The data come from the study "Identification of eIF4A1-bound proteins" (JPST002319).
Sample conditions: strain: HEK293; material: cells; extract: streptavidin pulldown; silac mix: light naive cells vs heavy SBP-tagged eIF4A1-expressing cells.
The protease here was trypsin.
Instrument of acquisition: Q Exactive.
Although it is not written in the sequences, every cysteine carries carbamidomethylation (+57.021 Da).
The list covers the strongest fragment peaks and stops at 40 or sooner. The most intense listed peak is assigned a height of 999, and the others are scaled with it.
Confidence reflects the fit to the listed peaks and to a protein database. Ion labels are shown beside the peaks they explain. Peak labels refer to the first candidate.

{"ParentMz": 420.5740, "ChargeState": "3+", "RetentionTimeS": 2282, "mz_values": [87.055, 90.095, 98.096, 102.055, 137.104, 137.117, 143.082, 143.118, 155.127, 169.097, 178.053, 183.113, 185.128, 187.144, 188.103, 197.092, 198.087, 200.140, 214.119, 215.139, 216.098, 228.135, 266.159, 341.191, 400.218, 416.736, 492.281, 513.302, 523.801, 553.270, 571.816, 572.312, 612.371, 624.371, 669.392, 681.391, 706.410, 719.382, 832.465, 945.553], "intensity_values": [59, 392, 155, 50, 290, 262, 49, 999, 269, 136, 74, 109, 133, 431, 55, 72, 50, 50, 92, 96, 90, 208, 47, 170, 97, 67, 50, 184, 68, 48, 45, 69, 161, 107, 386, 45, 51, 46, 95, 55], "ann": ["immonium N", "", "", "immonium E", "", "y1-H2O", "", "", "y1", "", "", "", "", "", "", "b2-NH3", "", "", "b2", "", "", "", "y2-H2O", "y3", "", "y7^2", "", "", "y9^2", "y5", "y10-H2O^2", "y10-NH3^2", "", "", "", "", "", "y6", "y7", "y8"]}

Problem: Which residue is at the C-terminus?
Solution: Residue: lysine (K).

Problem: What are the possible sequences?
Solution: VNTLIR[Label:13C(6)15N(4)]PDGEK[Label:13C(6)15N(2)], almost certain

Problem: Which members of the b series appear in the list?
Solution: b2.

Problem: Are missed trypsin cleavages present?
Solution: Zero missed sites.

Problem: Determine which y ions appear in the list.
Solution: y1, y3, y5, y6, y7, y8 and y9.

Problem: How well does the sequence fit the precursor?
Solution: The m/z calculates to 420.5739, so the error is +0.1 ppm.